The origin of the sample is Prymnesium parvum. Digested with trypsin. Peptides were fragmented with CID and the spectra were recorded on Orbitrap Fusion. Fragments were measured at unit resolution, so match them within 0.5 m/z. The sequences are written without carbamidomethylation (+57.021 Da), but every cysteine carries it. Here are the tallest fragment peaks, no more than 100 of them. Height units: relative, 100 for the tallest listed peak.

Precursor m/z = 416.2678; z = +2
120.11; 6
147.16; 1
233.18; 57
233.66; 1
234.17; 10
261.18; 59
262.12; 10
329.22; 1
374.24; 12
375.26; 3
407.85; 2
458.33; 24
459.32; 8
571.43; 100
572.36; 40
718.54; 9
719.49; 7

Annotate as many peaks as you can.
y1+ at 147.16, y4+ at 458.33, y5+ at 571.43, y6+ at 718.54, b2+ at 261.18, b3+ at 374.24, a2+ at 233.18, imm(F) at 120.11, b3+ isotope at 375.26, y4+ isotope at 459.32, y5+ isotope at 572.36

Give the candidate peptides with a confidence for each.
- LFLPITK - confident

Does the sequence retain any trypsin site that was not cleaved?
Zero missed sites.

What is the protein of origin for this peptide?
CFA20 domain-containing protein (AB1Y20_022849, A0AB34JEJ0), residues 183 to 189.